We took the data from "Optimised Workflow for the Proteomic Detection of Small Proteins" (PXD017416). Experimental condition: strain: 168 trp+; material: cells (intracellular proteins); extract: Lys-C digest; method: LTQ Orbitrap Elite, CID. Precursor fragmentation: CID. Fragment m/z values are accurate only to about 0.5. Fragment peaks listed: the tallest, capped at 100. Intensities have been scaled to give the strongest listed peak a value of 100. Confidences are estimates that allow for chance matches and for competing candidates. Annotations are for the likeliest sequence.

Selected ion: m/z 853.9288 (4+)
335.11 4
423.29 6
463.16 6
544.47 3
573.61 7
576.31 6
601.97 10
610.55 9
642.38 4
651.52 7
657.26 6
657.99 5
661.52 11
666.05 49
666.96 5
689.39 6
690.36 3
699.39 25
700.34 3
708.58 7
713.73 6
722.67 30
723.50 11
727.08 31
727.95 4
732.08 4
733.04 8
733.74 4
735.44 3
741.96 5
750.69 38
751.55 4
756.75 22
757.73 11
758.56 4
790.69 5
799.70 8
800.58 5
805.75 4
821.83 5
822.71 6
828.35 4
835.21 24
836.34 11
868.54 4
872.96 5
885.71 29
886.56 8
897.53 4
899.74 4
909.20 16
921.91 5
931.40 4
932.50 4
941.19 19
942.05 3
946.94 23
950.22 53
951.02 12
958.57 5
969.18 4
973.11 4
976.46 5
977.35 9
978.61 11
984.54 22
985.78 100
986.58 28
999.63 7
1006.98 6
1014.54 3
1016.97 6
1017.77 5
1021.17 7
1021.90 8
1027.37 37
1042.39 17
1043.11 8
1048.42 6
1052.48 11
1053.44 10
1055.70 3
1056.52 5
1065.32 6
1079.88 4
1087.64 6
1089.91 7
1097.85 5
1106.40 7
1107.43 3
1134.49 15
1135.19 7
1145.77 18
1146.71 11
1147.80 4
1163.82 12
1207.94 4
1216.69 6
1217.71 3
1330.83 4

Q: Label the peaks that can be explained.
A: 999.63 y8, 835.21 y14^2+, 885.71 y15^2+, 950.22 y16^2+, 985.78 y17^2+, 1042.39 y18^2+, 1163.82 y20^2+, 984.54 y25^3+, 335.11 b2, 463.16 b3, 576.31 b4, 689.39 b5, 958.57 b7, 1087.64 b8, 601.97 b9^2+, 666.05 b10^2+, 722.67 b11^2+, 690.36 b5 13C

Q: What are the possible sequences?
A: [Carbamidomethyl]-YNQLLRIEDQLAETAQYHGINSFYNLNK
Est. probability: 0.85
Other candidates: anything else, 0.15

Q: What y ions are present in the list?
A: y8, y14, y15, y16, y17, y18, y20 and y25.

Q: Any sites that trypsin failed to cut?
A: After R6; 1 in total.

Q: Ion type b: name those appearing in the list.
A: b2, b3, b4, b5, b7, b8, b9, b10 and b11.